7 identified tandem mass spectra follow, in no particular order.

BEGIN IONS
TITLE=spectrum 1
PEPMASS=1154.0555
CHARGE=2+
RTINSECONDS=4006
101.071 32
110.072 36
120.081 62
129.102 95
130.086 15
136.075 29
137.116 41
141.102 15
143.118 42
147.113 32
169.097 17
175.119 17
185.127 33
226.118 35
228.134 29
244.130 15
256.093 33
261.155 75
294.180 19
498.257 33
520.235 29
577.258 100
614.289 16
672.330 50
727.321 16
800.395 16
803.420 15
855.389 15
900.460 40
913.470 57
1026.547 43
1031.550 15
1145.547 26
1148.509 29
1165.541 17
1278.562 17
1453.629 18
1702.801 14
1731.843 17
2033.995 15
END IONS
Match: RDENVC[Carbamidomethyl]NFLEGGLLIGGSDNK (confidence 0.90)
Molecular formula: C96H155N29O35S
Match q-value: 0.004
Measured neutral mass: 2306.096 Da
Order not shown by the fragments: R1-V5, C6-L9, E10-L13, G17-D19
What each peak is: y6 = 577.26, y1-H2O = 129.10, y2 = 261.16, F immonium = 120.08, y7-H2O = 672.33, y1 = 147.11, y5 = 520.24, b9 = 1148.51, internal GGL = 228.13, parent-NH3 2+ = 1145.55, b5 = 614.29, y8 = 803.42, y1-NH3 = 130.09, y2-NH3 = 244.13

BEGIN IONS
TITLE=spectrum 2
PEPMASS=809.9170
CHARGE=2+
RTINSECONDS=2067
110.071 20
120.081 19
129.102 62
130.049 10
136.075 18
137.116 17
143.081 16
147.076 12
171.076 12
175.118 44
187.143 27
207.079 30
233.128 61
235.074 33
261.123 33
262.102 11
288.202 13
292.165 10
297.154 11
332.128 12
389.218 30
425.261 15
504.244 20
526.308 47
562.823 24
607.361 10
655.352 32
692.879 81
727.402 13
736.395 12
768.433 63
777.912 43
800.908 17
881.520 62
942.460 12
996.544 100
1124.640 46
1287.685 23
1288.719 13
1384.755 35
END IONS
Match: M[Oxidation]SPYKDILETHLR (confidence 0.99)
Molecular formula: C71H115N19O22S
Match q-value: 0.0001
Measured neutral mass: 1617.819 Da
Order not shown by the fragments: none
What each peak is: y8 = 996.54, y11 2+ = 692.88, y6 = 768.43, y7 = 881.52, internal PY-CO = 233.13, y4 = 526.31, y9 = 1124.64, y1 = 175.12, parent-CH4SO 2+ = 777.91, y11 = 1384.76, b2 = 235.07, internal PY = 261.12, y5 = 655.35, internal PYK = 389.22, a2 = 207.08, y9 2+ = 562.82, internal PYKD = 504.24, H immonium = 110.07, Y immonium = 136.08, parent-H2O 2+ = 800.91, y3 = 425.26, y2 = 288.20, y12 2+ = 736.40, b3 = 332.13, b2-CH4SO = 171.08, internal YK = 292.17

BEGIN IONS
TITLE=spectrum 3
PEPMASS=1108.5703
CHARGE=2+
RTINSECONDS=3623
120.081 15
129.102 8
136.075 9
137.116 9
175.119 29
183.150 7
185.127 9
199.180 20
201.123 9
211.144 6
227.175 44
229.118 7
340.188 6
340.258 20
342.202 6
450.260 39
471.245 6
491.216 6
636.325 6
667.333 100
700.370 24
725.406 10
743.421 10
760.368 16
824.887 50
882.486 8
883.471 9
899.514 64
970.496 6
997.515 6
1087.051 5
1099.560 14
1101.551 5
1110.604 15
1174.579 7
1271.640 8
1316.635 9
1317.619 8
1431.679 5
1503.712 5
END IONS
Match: IIILDEADSMTDGAQQALRR (confidence 0.90)
Molecular formula: C92H158N28O33S
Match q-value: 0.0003
Measured neutral mass: 2215.126 Da
Order not shown by the fragments: L4-D5, A7-D8, S9-M10, T11-D12, G13-R19
What each peak is: y12 2+ = 667.33, y8 = 899.51, y15 2+ = 824.89, b2 = 227.18, y1 = 175.12, a2 = 199.18, b3 = 340.26, y14 2+ = 760.37, parent-H2O 2+ = 1099.56, internal LD-CO = 201.12, internal AL = 185.13, y12-NH3 = 1316.64, b8 = 883.47, b12 = 1317.62, y8-NH3 = 882.49, internal LD = 229.12, y9-NH3 = 997.52, internal ILDE = 471.25, internal ILD = 342.20, b10 = 1101.55

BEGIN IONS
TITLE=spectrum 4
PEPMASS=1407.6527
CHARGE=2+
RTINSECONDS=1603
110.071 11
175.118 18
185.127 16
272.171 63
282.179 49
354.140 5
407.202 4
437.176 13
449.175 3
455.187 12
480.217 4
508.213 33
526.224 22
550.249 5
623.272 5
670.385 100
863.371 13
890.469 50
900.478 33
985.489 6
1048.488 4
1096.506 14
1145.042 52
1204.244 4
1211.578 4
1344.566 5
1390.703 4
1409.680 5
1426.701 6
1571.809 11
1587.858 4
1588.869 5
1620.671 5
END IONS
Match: SEHTAPPPEEPTDKSPEAEDPLGVER (confidence 0.90)
Molecular formula: C119H184N32O47
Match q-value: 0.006
Measured neutral mass: 2813.291 Da
Order not shown by the fragments: S1-H3, P7-D13, K14-S15, P16-E17, A18-D20, P21-E25
What each peak is: y6 = 670.39, y21 2+ = 1145.04, b5-H2O = 508.21, b5 = 526.22, y1 = 175.12, y20 2+ = 1096.51, b4-H2O = 437.18, b4 = 455.19, H immonium = 110.07, y13 = 1426.70, y9 = 985.49, internal PPPEE = 550.25, b3 = 354.14, y13-NH3 = 1409.68, b6 = 623.27, y11 = 1211.58, internal HTAP = 407.20

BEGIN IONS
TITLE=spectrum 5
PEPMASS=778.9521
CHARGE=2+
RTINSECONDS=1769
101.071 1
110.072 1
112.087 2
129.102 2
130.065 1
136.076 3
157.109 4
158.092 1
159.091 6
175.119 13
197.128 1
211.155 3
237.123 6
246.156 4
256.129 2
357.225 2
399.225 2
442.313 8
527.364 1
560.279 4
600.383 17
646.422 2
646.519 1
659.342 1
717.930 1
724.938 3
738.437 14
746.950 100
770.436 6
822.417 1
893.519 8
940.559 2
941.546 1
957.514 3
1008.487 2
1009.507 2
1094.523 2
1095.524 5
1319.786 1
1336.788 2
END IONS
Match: RVTIM[Oxidation]PKDIQLAR (confidence 0.90)
Molecular formula: C67H121N21O19S
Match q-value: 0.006
Measured neutral mass: 1555.890 Da
Order not shown by the fragments: R1-T3, I4-M5, P6-D8, I9-L11
What each peak is: parent-CH4SO 2+ = 746.95, y5 = 600.38, y1 = 175.12, b8-CH4SO = 893.52, parent-NH3 2+ = 770.44, y2 = 246.16, y1-H2O = 157.11, b8 = 957.51, R-NH3 immonium = 112.09, y8 = 940.56, y12-CH4SO = 1336.79, b3 = 357.23, y1-NH3 = 158.09, Q immonium = 101.07

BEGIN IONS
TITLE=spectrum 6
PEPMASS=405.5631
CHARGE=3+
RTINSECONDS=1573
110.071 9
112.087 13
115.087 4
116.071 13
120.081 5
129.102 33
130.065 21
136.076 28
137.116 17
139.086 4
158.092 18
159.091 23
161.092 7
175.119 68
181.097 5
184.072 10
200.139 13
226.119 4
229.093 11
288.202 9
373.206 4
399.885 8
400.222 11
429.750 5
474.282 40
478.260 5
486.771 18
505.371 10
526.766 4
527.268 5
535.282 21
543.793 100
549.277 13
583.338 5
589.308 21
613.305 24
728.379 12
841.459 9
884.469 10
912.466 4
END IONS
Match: KNNLRDWLR (confidence 0.99)
Molecular formula: C53H87N19O14
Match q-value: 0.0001
Measured neutral mass: 1213.667 Da
Order not shown by the fragments: none
What each peak is: y8 2+ = 543.79, y1 = 175.12, y3 = 474.28, W immonium = 159.09, y8-NH3 2+ = 535.28, y4 = 589.31, y1-NH3 = 158.09, y7 2+ = 486.77, R-NH3 immonium = 112.09, y5-NH3 = 728.38, parent-NH3 3+ 13C = 400.22, internal NN = 229.09, y2 = 288.20, y6-NH3 = 841.46, parent-NH3 3+ = 399.89, y6 2+ = 429.75, y7-NH3 2+ = 478.26, b2-NH3 = 226.12, y5 2+ = 373.21

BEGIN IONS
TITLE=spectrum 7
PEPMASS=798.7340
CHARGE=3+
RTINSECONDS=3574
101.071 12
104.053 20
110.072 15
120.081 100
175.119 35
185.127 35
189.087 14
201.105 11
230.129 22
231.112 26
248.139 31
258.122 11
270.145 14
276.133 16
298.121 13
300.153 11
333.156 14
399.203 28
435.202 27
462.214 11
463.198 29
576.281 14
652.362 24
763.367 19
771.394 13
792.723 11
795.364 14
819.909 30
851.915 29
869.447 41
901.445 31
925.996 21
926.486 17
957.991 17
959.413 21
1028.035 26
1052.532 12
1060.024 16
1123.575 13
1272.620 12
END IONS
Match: QFGFIVLTTSAGIM[Oxidation]DHEEARR (confidence 0.90)
Molecular formula: C104H164N30O33S
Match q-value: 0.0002
Measured neutral mass: 2393.180 Da
Order not shown by the fragments: Q1-F2, T8-D15, H16-R20
What each peak is: F immonium = 120.08, y16-CH4SO 2+ = 869.45, y1 = 175.12, a2 = 248.14, y16 2+ = 901.45, y15-CH4SO 2+ = 819.91, y15 2+ = 851.92, b4-NH3 = 463.20, y6 2+ = 399.20, y19-CH4SO 2+ = 1028.04, M immonium = 104.05, y14-CH4SO 2+ = 763.37, y17 2+ = 957.99, b2 = 276.13, y19 2+ = 1060.02, H immonium = 110.07, b3 = 333.16, y14 2+ = 795.36, b5-NH3 = 576.28, internal TS = 189.09, a1 = 101.07, b2-H2O = 258.12, b4-H2O = 462.21, parent-H2O 3+ = 792.72

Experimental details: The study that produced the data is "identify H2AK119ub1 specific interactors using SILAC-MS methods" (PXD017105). Derived from Homo sapiens. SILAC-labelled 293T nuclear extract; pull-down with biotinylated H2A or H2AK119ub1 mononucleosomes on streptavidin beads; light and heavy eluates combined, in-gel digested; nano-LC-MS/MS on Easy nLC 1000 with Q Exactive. The sample: strain: HEK293T; material: nuclear extract pull-down; extract: mononucleosome pull-down, in-gel digest; bait: H2AK119ub1 mononucleosome and unmodified H2A mononucleosome mixed. Enzymatic digestion was performed using trypsin. The peptide ions were fragmented by HCD; the mass spectrometer was Q Exactive.